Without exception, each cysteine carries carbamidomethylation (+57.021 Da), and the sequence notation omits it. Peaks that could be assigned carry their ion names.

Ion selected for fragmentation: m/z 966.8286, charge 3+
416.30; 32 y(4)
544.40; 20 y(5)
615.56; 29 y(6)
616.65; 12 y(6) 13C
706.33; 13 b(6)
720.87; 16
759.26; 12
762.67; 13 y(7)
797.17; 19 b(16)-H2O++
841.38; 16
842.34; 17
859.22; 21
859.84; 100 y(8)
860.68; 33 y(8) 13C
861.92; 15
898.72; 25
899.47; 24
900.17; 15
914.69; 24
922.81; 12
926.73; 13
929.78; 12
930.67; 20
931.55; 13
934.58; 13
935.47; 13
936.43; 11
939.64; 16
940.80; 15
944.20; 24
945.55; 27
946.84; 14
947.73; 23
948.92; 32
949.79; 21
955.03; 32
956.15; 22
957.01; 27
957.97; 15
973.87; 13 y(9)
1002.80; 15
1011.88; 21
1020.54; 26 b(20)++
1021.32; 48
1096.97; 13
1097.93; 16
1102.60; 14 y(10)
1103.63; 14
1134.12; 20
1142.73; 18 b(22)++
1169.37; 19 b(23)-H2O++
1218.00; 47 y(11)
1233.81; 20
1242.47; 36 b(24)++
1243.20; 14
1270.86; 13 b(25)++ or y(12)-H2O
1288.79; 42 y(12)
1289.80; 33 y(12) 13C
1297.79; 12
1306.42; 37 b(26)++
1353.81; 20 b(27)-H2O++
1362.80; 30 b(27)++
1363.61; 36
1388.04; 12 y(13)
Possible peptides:
1. LYKVSN[Deamidated]GAGSM[Oxidation]SVSLVADENPFAQGALR 0.85
2. something else 0.15
Chemical formula: C125H200N34O43S | Calculated mass: 2897.4229 Da | Explained intensity: 44% | Bonds covered: 13 of 27 | Protein match: Gelsolin (Gsn, P13020) | Residues: 298-325 | Organism: Mus musculus | Precursor neutral mass: 2897.464 Da

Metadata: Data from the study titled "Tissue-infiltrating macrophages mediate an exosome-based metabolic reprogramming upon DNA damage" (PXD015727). Organism(s): Mus musculus. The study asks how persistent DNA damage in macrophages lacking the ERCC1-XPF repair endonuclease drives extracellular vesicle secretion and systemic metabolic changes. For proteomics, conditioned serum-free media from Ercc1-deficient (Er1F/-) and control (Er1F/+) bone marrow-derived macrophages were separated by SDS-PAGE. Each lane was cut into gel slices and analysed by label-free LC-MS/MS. Conditions of this sample: run type: fraction series; material: bone marrow-derived macrophage conditioned medium; medium: serum-free medium; time: 24 hours culture; extract: SDS-PAGE gel slices, in-gel trypsin digest. The protease used was trypsin. For these measurements the instrument was LTQ Orbitrap. Fragment m/z values are accurate only to about 0.5.